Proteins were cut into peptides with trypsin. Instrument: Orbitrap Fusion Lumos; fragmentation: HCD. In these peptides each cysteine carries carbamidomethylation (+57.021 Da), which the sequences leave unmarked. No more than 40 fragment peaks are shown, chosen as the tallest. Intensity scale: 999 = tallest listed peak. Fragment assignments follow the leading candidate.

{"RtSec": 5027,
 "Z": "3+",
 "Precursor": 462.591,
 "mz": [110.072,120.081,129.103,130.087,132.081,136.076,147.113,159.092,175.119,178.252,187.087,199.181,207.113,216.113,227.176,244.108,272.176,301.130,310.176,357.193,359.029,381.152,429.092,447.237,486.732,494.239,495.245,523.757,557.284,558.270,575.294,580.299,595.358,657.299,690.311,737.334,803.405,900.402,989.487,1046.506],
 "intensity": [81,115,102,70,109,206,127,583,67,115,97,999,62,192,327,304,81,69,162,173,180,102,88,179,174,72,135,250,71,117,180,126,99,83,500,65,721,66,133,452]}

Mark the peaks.
y1 (147.11) | y2 (310.18) | y3 (447.24) | y4 (575.29) | y6 (803.41) | y7 (989.49) | y7^2 (495.25) | y8 (1046.51) | y8^2 (523.76) | y9^2 (580.30) | b2 (227.18) | y1-H2O (129.10) | y1-NH3 (130.09) | y4-H2O (557.28) | y4-NH3 (558.27) | y7-NH3^2 (486.73) | a2 (199.18) | internal GW-CO (216.11) | internal GW (244.11) | internal HY (301.13) | internal LGW (357.19) | internal DQH (381.15) | internal LDQH (494.24) | immonium H (110.07) | immonium Y (136.08) | immonium W (159.09)

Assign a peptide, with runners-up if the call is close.
LLLGWLDQHYK
Probability: 99%